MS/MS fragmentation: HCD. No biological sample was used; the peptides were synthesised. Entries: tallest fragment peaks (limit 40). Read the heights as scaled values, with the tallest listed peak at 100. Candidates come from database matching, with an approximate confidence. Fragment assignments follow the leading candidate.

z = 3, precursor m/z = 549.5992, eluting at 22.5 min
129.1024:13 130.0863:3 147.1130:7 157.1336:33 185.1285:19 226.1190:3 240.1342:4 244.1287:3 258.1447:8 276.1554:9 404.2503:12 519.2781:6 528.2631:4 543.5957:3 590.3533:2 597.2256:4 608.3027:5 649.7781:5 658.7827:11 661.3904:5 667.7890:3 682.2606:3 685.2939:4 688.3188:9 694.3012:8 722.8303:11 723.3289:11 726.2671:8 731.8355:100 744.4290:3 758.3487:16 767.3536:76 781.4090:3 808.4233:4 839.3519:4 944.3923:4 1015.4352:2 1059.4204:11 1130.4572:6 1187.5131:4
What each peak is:
| m/z | ion |
|---|---|
| 731.8355 | y(11)^2 |
| 767.3536 | y(12)^2 |
| 157.1336 | a(2) |
| 185.1285 | b(2) |
| 758.3487 | y(12)-18^2 |
| 129.1024 | y(1)-18 |
| 404.2503 | y(3) |
| 723.3289 | y(11)-17^2 |
| 722.8303 | y(11)-18^2 |
| 276.1554 | y(2) |
| 688.3188 | y(10)^2 |
| 258.1447 | y(2)-18 |
| 147.1130 | y(1) |
| 519.2781 | y(4) |
| 608.3027 | y(9)^2 |
| 244.1287 | internal DK |
| 130.0863 | y(1)-17 |
| 543.5957 | prec-18^3 |
| 781.4090 | y(6) |
Candidate: LASC[Carbamidomethyl]YRDYVDKEK - secure, 99%
Monoisotopic mass: 1645.7770 Da | Explained intensity: 77% | Measured neutral mass: 1645.776 Da | Order not fixed by the main ion series: Y5-D7, Y8-V9